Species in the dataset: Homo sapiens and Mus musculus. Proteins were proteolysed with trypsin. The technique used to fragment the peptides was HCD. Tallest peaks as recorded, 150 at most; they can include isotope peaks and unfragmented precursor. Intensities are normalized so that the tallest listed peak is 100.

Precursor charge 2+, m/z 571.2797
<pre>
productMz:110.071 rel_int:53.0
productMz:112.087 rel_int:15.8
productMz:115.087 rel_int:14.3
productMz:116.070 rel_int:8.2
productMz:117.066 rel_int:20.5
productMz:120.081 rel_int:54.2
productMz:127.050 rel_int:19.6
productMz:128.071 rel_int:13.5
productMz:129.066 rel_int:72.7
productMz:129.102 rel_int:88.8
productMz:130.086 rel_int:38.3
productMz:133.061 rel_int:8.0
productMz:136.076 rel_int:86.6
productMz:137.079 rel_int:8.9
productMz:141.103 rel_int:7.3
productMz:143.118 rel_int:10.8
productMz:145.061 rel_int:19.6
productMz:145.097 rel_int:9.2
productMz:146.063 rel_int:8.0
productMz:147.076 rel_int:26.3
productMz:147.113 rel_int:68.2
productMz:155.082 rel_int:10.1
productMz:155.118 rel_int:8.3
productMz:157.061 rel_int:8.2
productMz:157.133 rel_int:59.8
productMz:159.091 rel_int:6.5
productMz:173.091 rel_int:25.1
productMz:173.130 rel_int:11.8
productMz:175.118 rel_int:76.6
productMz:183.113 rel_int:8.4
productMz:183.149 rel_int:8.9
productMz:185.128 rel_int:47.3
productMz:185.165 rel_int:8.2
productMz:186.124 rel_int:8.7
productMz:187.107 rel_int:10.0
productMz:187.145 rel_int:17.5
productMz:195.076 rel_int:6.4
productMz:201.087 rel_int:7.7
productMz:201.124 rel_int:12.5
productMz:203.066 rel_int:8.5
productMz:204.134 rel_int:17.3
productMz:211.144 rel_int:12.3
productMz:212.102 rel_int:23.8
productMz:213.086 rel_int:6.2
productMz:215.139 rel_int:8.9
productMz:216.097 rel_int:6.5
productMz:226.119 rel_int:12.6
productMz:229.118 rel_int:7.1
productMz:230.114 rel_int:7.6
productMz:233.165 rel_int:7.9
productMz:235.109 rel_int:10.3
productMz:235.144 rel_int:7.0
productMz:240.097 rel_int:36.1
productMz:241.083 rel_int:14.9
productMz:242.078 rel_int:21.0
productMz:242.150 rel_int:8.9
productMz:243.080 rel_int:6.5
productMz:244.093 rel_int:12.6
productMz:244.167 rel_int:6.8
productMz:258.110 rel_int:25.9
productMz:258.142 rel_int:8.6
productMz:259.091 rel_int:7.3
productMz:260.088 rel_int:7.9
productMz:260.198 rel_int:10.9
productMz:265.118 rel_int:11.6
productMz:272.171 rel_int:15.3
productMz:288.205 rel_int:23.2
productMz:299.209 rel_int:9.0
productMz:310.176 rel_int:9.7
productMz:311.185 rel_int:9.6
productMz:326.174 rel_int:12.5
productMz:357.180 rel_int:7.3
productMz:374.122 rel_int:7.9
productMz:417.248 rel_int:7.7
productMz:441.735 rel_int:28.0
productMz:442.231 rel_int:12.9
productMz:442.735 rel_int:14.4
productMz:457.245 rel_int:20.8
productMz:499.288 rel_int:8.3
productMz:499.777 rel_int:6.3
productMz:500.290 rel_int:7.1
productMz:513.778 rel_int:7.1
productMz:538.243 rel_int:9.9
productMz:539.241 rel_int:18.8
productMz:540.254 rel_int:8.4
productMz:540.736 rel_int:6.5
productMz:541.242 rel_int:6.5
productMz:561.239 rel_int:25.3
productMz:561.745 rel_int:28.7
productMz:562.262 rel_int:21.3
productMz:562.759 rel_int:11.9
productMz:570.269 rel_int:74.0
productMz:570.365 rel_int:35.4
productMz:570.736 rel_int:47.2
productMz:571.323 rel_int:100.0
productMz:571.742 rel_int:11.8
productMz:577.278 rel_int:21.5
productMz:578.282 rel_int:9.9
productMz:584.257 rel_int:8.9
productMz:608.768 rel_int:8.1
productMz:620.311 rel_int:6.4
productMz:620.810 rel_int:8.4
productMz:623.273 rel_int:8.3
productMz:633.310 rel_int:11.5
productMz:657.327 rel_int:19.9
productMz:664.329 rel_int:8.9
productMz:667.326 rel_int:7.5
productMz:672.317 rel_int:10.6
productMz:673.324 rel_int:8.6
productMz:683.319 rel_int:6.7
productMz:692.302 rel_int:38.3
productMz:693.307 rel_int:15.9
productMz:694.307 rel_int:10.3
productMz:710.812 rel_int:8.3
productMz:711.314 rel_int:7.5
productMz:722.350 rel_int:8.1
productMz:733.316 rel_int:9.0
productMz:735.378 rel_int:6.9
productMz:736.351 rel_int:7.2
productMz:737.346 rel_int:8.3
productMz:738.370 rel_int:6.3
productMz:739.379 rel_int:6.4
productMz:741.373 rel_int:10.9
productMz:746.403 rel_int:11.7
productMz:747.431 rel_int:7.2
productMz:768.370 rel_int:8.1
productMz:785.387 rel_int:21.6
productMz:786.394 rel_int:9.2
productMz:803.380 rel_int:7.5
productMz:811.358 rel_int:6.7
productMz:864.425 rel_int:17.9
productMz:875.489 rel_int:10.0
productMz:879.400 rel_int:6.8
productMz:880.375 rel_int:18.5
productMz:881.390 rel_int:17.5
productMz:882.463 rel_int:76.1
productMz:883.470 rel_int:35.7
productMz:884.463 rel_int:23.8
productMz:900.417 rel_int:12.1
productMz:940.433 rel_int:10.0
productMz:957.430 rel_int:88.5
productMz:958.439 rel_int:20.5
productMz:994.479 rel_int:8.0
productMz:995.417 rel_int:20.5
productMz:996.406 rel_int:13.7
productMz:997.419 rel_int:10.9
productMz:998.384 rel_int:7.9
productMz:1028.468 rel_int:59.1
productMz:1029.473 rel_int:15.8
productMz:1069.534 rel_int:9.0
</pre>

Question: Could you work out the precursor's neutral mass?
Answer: 1140.545 Da, found by subtracting 1.00728 from the m/z and multiplying the difference by 2.

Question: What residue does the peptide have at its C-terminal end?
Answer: K, lysine.

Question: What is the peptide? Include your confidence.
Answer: LAGDQAEFYK
ID confidence: almost certain
Other possibilities: nothing close

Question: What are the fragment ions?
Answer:
120.081	Imm-F
129.102	y1-H2O
130.086	y1-NH3
136.076	Imm-Y
137.079	Imm-Y isotope
147.113	y1
157.133	a2
185.128	b2
242.150	b3
244.093	internal-AGD
310.176	y2
357.180	b4
457.245	y3
539.241	b6-NH3
657.327	y5
785.387	y6
786.394	y6 isotope
900.417	y7
957.430	y8
958.439	y8 isotope
1028.468	y9
1029.473	y9 isotope

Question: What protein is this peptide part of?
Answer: Mitochondrial inner membrane protein OXA1L (Oxa1l, Q8BGA9, Mus musculus), residues 183 to 192.